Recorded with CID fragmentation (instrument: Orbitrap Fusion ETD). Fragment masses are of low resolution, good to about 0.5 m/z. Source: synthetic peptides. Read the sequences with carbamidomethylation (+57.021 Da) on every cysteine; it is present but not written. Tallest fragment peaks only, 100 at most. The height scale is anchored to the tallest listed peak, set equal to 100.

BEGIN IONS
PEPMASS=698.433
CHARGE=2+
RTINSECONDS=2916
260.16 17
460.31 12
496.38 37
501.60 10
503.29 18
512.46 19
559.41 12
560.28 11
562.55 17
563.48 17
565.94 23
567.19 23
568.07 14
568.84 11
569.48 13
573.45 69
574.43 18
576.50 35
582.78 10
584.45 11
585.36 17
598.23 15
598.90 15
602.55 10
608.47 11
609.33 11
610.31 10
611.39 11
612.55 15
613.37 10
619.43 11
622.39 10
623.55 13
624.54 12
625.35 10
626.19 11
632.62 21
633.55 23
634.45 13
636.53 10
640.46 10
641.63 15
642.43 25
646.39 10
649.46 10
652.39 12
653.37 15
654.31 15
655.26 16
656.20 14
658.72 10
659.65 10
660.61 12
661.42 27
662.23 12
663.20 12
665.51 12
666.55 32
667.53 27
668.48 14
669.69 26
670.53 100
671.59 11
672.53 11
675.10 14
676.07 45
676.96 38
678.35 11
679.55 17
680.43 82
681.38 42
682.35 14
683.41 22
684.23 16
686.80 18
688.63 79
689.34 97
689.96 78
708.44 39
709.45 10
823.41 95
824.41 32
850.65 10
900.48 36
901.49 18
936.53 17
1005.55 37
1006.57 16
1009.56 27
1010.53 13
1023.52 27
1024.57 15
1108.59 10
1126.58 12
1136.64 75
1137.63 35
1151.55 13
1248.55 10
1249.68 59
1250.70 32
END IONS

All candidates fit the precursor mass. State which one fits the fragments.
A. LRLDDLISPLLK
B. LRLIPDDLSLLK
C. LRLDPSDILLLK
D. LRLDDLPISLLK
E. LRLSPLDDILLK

B. Matches among the b and y ions: 12 for A, 18 for B, 11 for C, 16 for D and 12 for E.

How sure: 0.99
Matched peaks:
689.34	precursor-H2O^2+
823.41	b7
1136.64	b10
573.45	y5
1249.68	b11
708.44	b6
496.38	b4
1005.55	b9-H2O
900.48	y8
1137.63	b10 isotope
824.41	b7 isotope
1250.70	b11 isotope
1023.52	b9
901.49	y8 isotope
574.43	y5 isotope
936.53	b8
260.16	y2
1024.57	b9 isotope
1126.58	y10
460.31	y4
709.45	b6 isotope